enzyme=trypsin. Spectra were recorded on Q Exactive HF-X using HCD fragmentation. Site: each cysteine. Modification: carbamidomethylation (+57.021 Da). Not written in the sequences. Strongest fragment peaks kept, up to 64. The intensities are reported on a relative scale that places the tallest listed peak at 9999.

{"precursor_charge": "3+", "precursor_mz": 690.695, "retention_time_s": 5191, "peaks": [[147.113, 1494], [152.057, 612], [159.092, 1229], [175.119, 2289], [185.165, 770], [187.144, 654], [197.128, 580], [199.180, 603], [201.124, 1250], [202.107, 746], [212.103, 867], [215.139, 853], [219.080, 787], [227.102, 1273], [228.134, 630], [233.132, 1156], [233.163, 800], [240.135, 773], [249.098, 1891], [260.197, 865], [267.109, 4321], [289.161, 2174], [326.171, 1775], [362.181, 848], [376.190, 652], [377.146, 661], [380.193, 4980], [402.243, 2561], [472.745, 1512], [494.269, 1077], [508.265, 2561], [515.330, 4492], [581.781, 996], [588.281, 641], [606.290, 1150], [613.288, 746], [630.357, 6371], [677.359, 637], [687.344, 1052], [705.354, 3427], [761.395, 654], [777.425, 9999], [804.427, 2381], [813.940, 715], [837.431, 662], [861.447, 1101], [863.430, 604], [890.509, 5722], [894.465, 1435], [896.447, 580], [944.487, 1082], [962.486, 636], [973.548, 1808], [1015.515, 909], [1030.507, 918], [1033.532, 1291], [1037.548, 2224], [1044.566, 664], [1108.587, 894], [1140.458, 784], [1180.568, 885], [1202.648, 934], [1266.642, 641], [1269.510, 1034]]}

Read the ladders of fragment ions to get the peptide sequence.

The precursor ion at m/z 690.695 carries charge 3+, so its neutral mass is 2069.063 Da.

y ions, from the C-terminus, starting at water plus a proton (19.018):
y1 175.119: +156.101 = R
y2 289.161: +114.042 = N
y3 402.243: +113.082 = L/I
y4 515.330: +113.087 = L/I
y5 630.357: +115.027 = D
y6 777.425: +147.068 = F
y7 890.509: +113.084 = L/I
y8 1037.548: +147.039 = M(+15.99)
y9 1108.587: +71.039 = A
y11 1266.642: +158.055 = possibly A + S, or G + T (order not shown)
Remainder from the last y ion to MH+: 803.43 = an unresolved gap

In the b series, reading runs from the N-terminus and begins at a proton (1.007):
b2 267.109: +266.102 = possibly E + H (order not shown)
b3 380.193: +113.084 = L/I
b5 606.290: +226.097 = possibly E + P (order not shown)
b6 705.354: +99.064 = V
b7 804.427: +99.073 = V
b8 861.447: +57.020 = G
b9 962.486: +101.039 = T
b10 1033.532: +71.046 = A
b11 1180.568: +147.036 = M(+15.99)

Reading, N- to C-terminus: (266.102 Da)L(226.097 Da)VVGTAM(ox)LFDLLNR (unresolved stretches are given as masses). L is written for L/I.

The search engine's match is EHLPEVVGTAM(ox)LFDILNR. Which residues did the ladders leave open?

266.102 = EH (calculated 266.102)
226.097 = PE (calculated 226.095)
Calculated mass 2069.062 Da; observed 2069.063 Da.

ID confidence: 0.99
Fragment annotation: 175.12 (y1) | 289.16 (y2) | 402.24 (y3) | 515.33 (y4) | 630.36 (y5) | 777.43 (y6) | 890.51 (y7) | 1037.55 (y8) | 1108.59 (y9) | 1266.64 (y11) | 267.11 (b2) | 380.19 (b3) | 606.29 (b5) | 705.35 (b6) | 804.43 (b7) | 861.45 (b8) | 962.49 (b9) | 1033.53 (b10) | 1180.57 (b11) | 973.55 (y8-CH4SO) | 1202.65 (y11-CH4SO) | 837.43 (y15-NH3^2) | 249.10 (b2-H2O) | 362.18 (b3-H2O) | 588.28 (b5-H2O) | 687.34 (b6-H2O) | 944.49 (b9-H2O) | 472.75 (b9-H2O^2) | 1015.52 (b10-H2O) | 508.27 (b10-H2O^2) | 581.78 (b11-H2O^2) | 677.36 (a6) | 219.08 (internal AM(ox)) | 227.10 (internal PE) | 228.13 (internal LN) | 326.17 (internal PEV) | 377.15 (internal GTAM(ox))